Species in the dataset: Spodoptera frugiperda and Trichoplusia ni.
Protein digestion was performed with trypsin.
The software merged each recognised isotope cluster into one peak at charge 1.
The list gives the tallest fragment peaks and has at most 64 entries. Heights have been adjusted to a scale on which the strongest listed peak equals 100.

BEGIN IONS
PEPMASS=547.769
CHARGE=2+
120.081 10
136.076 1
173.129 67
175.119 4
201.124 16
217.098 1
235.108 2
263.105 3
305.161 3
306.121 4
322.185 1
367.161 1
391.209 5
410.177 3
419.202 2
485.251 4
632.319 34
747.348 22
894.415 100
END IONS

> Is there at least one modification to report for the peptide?
Modifications to report: none.

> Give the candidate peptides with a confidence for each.
TVFDFYFR
Match confidence: confident

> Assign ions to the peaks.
{"120.081": "immonium F", "136.076": "immonium Y", "173.129": "a2", "175.119": "y1", "201.124": "b2", "235.108": "int FD-CO", "263.105": "int FD", "305.161": "y2-NH3", "322.185": "y2", "485.251": "y3", "632.319": "y4", "747.348": "y5", "894.415": "y6"}

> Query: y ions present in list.
y1, y2, y3, y4, y5 and y6.

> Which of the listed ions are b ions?
b2.